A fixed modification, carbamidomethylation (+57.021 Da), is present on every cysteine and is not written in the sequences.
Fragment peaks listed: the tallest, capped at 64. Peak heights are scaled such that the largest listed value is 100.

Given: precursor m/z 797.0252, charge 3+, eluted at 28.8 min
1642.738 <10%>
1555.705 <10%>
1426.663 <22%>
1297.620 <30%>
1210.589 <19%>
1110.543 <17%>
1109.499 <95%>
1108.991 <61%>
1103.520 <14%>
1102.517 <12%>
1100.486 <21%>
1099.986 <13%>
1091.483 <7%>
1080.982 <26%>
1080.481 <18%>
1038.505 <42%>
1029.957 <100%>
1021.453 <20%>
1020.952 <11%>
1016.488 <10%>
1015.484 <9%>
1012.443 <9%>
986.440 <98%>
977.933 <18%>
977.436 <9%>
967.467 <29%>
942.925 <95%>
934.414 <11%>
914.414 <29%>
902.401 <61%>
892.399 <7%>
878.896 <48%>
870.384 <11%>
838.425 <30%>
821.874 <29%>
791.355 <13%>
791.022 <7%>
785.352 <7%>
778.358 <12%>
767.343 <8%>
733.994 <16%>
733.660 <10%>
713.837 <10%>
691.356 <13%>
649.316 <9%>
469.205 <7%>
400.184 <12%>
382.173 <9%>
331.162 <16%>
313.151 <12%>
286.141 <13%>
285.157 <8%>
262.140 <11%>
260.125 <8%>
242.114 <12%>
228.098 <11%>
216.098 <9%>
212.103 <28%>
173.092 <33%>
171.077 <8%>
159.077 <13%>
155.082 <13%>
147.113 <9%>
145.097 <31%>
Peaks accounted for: y1 at 147.113, y2 at 262.140, y5 at 691.356, y6 at 838.425, y7 at 967.467, y8 at 1038.505, y10 at 1210.589, y11 at 1297.620, y11++ at 649.316, y12 at 1426.663, y12++ at 713.837, y13 at 1555.705, y13++ at 778.358, y14 at 1642.738, y14++ at 821.874, y15++ at 878.896, y16++ at 914.414, y17++ at 942.925, y18++ at 986.440, y19++ at 1029.957, y20++ at 1080.481, y21++ at 1108.991, b2 at 173.092, b4 at 331.162, y15-NH3++ at 870.384, y17-NH3++ at 934.414, y18-H2O++ at 977.436, y18-NH3++ at 977.933, y19-H2O++ at 1020.952, y19-NH3++ at 1021.453, y21-H2O++ at 1099.986, y21-NH3++ at 1100.486, b2-H2O at 155.082, b3-H2O at 212.103, b4-H2O at 313.151, b5-H2O at 400.184, a2 at 145.097, parent-H2O+++ at 791.022, parent-NH3+++ at 791.355, internal-TG at 159.077, internal-SGA at 216.098, internal-TGT-H2O at 242.114, internal-TGT at 260.125, y20++ isotope at 1080.982, y21++ isotope at 1109.499
Sequence: ATGTSSGANSEESTAAEFCRIDK (confidence 99%)
Modifications: only the fixed ones; Molecular formula: C95H153N29O41S; Calculated mass: 2388.0499 Da; Precursor error: +1.6 ppm; Share of listed intensity explained: 83%; Bonds covered: 18 of 22; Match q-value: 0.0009; Source protein: Stromal interaction molecule 1 (STIM1, Q13586); Protein positions: 31-53; Protein's organism: Homo sapiens; Order not fixed by the main ion series: A1-T2, T14-A15, C19-I21

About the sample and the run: The study covers Homo sapiens and Mus musculus. The study asks how the dioxygenase JMJD5 acts on its targets and identifies arginine hydroxylation of ISY1, which then inhibits PRMT6. These runs analyse ISY1 in the presence of wild-type or catalytically dead JMJD5, in triplicate, presumably to detect the JMJD5-dependent hydroxylation. Recorded for this sample: genotype: JMJD5 catalytically dead mutant. For digestion, trypsin was used. Spectra were acquired by HCD fragmentation; the instrument was Orbitrap Fusion Lumos.